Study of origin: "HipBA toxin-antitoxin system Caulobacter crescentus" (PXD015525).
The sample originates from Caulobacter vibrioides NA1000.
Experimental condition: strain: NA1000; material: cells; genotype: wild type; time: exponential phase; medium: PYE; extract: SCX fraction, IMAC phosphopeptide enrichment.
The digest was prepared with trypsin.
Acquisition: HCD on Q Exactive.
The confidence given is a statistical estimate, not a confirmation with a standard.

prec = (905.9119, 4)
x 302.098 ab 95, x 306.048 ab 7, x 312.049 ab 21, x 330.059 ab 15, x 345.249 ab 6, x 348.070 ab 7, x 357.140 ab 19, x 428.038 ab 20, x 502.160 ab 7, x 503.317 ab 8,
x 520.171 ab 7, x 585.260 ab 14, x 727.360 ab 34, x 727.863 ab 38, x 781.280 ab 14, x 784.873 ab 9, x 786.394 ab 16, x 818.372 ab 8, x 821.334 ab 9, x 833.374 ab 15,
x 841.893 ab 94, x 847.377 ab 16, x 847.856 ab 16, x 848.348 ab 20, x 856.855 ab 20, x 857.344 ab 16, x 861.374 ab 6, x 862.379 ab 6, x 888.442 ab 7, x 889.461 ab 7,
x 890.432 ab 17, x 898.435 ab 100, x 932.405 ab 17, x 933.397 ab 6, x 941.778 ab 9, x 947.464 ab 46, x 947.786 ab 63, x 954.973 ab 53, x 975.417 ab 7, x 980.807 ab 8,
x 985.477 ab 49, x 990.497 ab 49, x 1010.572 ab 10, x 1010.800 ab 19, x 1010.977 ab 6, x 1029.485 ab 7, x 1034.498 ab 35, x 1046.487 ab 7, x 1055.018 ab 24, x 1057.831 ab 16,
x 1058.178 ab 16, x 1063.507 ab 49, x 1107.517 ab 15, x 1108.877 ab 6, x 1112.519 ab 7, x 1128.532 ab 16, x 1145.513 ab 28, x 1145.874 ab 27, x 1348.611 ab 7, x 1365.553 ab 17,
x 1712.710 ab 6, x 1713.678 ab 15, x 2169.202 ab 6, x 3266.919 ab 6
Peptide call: ADDMSFNPTRDDFEALLNDSMGGRDFAEGTVVK
Conf.: 0.99
Modified residues: none; Formula: C153H234N42O56S2; Intensity explained: 66%; Bonds covered: 16 of 32; Protein match: 30S ribosomal protein S1 (CCNA_03702, A0A0H3CCW5); Precursor neutral mass: 3619.618 Da; Stretches of unproven order: A1-D2, P8-D12, S20-E28, G29-T30, V31-K33
Assigned peaks: y17²⁺ at 898.435 | b3 at 302.098 | y16²⁺ at 841.893 | y18²⁺ at 954.973 | y19²⁺ at 990.497 | y29³⁺ at 1063.507 | y27³⁺ at 985.477 | y26³⁺ at 947.464 | y14²⁺ iso1 at 727.863 | y28³⁺ at 1034.498 | y14²⁺ at 727.360 | y31³⁺ at 1145.513 | y20²⁺ at 1055.018 | b15-NH3²⁺ at 848.348 | b15²⁺ at 856.855 | b12 at 1365.553 | y21²⁺ at 1128.532 | b15-H2O²⁺ at 847.856 | y16-NH3²⁺ at 833.374 | internal PTRDD at 585.260 | b7 at 781.280 | b14²⁺ at 821.334 | y15²⁺ at 784.873 | y5 at 503.317 | b5-H2O at 502.160 | b5 at 520.171 | y20-NH3²⁺ at 1046.487 | y3 at 345.249 | b15 at 1712.710